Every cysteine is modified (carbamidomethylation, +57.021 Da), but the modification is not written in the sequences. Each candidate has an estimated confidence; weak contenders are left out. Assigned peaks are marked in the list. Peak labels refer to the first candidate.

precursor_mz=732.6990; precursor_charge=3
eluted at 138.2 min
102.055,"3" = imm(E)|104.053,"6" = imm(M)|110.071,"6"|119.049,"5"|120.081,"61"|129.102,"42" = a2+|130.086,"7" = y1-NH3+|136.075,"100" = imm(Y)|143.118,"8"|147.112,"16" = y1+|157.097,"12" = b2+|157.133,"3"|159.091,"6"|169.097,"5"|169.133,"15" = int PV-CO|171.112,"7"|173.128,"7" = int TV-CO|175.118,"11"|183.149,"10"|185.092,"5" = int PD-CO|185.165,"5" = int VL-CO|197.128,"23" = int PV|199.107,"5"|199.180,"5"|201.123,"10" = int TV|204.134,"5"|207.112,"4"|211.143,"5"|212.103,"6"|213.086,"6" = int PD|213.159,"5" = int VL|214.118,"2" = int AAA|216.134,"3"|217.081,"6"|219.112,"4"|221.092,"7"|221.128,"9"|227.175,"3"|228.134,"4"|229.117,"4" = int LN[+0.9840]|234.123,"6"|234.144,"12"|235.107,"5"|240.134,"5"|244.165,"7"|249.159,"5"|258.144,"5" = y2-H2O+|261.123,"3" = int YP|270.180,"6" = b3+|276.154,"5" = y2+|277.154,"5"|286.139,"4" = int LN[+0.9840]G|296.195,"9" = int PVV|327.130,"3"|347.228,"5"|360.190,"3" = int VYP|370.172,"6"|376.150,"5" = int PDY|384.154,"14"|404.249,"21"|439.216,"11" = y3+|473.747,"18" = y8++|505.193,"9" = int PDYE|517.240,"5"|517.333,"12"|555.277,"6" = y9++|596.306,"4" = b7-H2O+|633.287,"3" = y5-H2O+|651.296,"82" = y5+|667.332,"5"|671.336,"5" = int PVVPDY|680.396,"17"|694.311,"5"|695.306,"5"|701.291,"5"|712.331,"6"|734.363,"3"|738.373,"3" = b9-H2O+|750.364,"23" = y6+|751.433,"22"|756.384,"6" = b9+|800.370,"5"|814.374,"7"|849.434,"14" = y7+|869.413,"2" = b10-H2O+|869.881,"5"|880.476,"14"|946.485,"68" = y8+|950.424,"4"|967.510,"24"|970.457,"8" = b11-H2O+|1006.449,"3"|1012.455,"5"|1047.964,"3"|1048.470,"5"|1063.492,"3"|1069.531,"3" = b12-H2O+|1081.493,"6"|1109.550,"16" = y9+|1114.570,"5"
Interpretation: GVLN[+0.9840]GTAAAMTVYPVVPDYEK
Confidence: 0.90
Competing matches: n/a
Mass error: -3.1 ppm | Bonds covered: 11 of 20 | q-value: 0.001 | Neutral mass: 2195.075 Da

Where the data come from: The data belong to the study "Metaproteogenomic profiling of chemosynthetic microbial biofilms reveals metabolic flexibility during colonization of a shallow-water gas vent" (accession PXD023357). Experimental condition: organism: microbial mat metagenome (Epsilon- and Gammaproteobacteria); material: filamentous microbial biofilm; setting: shallow-water marine gas vent, about 3 m depth; extract: total protein, Laemmli buffer and urea, in-gel trypsin digest; method: label-free nanoLC-MS/MS, C18, Q Exactive HF, data-dependent acquisition. Digestion was done with trypsin.